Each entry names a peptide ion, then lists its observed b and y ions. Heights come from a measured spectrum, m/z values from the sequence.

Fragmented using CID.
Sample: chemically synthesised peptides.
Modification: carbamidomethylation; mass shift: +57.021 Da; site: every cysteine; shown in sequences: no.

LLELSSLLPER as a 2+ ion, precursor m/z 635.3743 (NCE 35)
227.1754 7 b2
304.1616 1 y2
356.2180 9 b3
401.2143 100 y3
469.3021 10 b4
514.2984 57 y4
522.2902 5 y9++
556.3341 9 b5
578.8323 3 y10++
627.3824 14 y5
643.3661 3 b6
714.4145 18 y6
756.4502 27 b7
801.4465 26 y7
869.5342 47 b8
914.5306 11 y8
1043.5731 14 y9
1095.6296 1 b10

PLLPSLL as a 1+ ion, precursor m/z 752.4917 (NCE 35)
245.1860 3 y2
324.2282 6 b3
332.2180 1 y3
421.2809 2 b4
429.2708 100 y4
508.3130 6 b5
542.3548 20 y5
621.3970 50 b6

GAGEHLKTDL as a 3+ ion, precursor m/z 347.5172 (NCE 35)
129.0659 6 b2
363.7109 2 y6++
455.2249 4 b9++
456.7429 100 y8++
492.2614 2 y9++

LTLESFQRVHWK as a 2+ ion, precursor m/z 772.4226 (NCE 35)
333.1921 29 y2
427.2432 17 y6++
457.2657 9 b4
470.2510 23 y3
488.2665 14 b8++
537.8007 6 b9++
544.2977 17 b5
569.3195 17 y4
606.3302 57 b10++
608.8147 17 y9++
665.3568 37 y10++
691.3661 11 b6
699.3699 100 b11++
715.8806 49 y11++
725.4205 26 y5
853.4791 9 y6
975.5258 17 b8
1000.5475 14 y7
1074.5942 57 b9
1087.5796 20 y8
1211.6531 74 b10
1216.6222 6 y9
1397.7324 9 b11

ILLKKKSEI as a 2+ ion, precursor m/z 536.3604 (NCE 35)
227.1754 12 b2
340.2595 3 b3
348.1765 1 y3
362.7758 2 b6++
366.7343 4 y6++
406.2918 2 b7++
423.2764 42 y7++
468.3544 2 b4
470.8131 36 b8++
476.2715 8 y4
479.8184 100 y8++
596.4494 5 b5
604.3665 18 y5
724.5444 7 b6
732.4614 21 y6
811.5764 2 b7
845.5455 33 y7
940.6190 2 b8
958.6295 3 y8

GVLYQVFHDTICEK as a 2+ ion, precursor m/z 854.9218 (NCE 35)
270.1812 5 b3
276.1554 2 y2
433.2445 4 b4
436.1860 26 y3
451.7055 1 y7++
530.2665 2 b9++
549.2701 9 y4
561.3031 6 b5
574.7739 3 y9++
580.7904 2 b10++
637.3324 1 b11++
638.8032 5 y10++
650.3178 33 y5
660.3715 10 b6
720.3348 45 y11++
765.3447 37 y6
776.8768 43 y12++
781.8690 2 b13++
807.4399 8 b7
826.4111 8 y13++
902.4036 54 y7
944.4988 22 b8
1049.4720 100 y8
1059.5258 24 b9
1148.5405 54 y9
1160.5735 9 b10
1273.6576 24 b11
1276.5990 20 y10
1433.6882 10 b12
1439.6624 10 y11
1562.7308 13 b13

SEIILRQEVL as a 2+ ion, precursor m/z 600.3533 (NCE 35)
217.0819 3 b2
231.1703 4 y2
330.1660 6 b3
356.7213 2 b6++
420.7505 1 b7++
443.2500 5 b4
485.2718 18 b8++
488.2715 4 y4
492.3160 3 y8++
534.8060 100 b9++
556.3341 6 b5
556.8373 1 y9++
644.3726 8 y5
712.4352 7 b6
757.4567 8 y6
840.4938 3 b7
870.5407 6 y7
969.5364 17 b8
983.6248 2 y8
1068.6047 5 b9

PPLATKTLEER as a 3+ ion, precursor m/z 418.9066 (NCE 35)
175.1190 3 y1
273.6477 5 y4++
304.1616 16 y2
304.6920 2 b6++
308.1969 1 b3
324.1716 17 y5++
355.2158 5 b7++
379.2340 3 b4
388.2191 2 y6++
411.7578 8 b8++
433.2041 26 y3
438.7429 2 y7++
474.2614 8 y8++
476.2791 3 b9++
480.2816 7 b5
530.8035 18 y9++
540.8004 2 b10++
546.2882 23 y4
579.3299 100 y10++
608.3766 37 b6
647.3359 15 y5
947.5156 1 y8

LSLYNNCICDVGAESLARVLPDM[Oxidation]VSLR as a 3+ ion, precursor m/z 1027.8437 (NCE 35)
375.2350 1 y3
417.2129 1 y7++
474.3035 2 y4
477.2708 2 b4
591.3137 2 b5
601.3397 3 y10++
621.3389 17 y5
636.8583 7 y11++
693.4003 3 y12++
705.3566 8 b6
736.9163 18 y13++
801.4376 12 y14++
833.4186 51 y7
836.9562 12 y15++
865.3873 100 b7
915.0011 46 y17++
946.5026 10 y8
972.5146 37 y18++
978.4713 6 b8
1018.9800 2 b18++
1045.5710 4 y9
1052.5299 95 y19++
1068.5143 4 b19++
1109.0719 70 y20++
1125.0563 5 b20++
1138.5020 2 b9
1173.5826 1 b21++
1189.0873 63 y21++
1201.6721 1 y10
1231.0962 2 b22++
1246.1088 73 y22++
1253.5289 4 b10
1272.7092 4 y11
1303.1302 92 y23++
1304.6139 64 b23++
1352.5973 8 b11
1354.1481 4 b24++
1384.6619 34 y24++
1385.7933 8 y12
1409.6188 2 b12
1441.2039 6 y25++
1484.7198 4 y26++

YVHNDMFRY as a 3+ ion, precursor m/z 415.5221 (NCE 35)
169.5948 1 y2++
182.0812 18 y1
243.1290 6 y3++
257.6241 3 b4++
263.1390 5 b2
308.6492 3 y4++
315.1375 26 b5++
338.1823 10 y2
366.1627 2 y5++
380.6578 11 b6++
400.1979 14 b3
423.1842 1 y6++
485.2507 100 y3
491.7136 24 y7++
514.2408 3 b4
532.2426 24 b8++
541.2478 25 y8++
616.2912 16 y4
629.2678 14 b5
731.3181 2 y5
760.3083 2 b6